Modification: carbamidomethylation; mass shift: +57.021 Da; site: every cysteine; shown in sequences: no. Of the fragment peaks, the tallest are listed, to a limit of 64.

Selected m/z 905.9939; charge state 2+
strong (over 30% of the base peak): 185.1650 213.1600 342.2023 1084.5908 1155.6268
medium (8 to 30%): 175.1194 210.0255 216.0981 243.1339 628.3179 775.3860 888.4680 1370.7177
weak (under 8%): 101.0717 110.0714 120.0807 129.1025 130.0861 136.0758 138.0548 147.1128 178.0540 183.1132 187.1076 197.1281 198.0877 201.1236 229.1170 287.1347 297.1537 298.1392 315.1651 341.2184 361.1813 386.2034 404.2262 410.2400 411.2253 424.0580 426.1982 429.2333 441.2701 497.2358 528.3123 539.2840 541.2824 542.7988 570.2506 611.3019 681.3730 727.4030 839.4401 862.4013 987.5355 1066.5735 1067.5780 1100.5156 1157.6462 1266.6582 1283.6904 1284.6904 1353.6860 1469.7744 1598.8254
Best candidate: VLEVSQAPVIFSHSAAR (99%)
Modified residues: none
Elemental formula: C81H131N23O24
Precursor mass error: -0.3 ppm
Bonds covered: 13 of 16
Protein: Dipeptidase 3 (DPEP3, Q9H4B8)
Residues: 278-294
Protein's organism: Homo sapiens
Peak identities: 101.07 is imm(Q); 110.07 is imm(H); 120.08 is imm(F); 175.12 is y1; 185.17 is a2; 187.11 is int VS; 197.13 is int PV; 198.09 is int SQ-H2O; 201.12 is int EV-CO; 213.16 is b2; 216.10 is int SQ; 229.12 is int EV; 243.13 is int LE; 287.13 is int SQA; 297.15 is int QAP; 315.17 is int VSQ; 342.20 is b3; 386.20 is int VSQA; 404.23 is y4; 429.23 is int LEVS; 441.27 is b4; 541.28 is y5; 542.80 is y10²⁺; 628.32 is y6; 681.37 is int PVIFSH; 727.40 is b7; 775.39 is y7; 888.47 is y8; 987.54 is y9; 1066.57 is y10-H2O; 1084.59 is y10; 1155.63 is y11; 1266.66 is y12-NH3; 1283.69 is y12; 1284.69 is y12+i; 1353.69 is y13-NH3; 1370.72 is y13; 1469.77 is y14; 1598.83 is y15

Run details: Organism(s): Homo sapiens. Experimental condition: material: ejaculated spermatozoa. Digest: trypsin. Fragmentation used: HCD.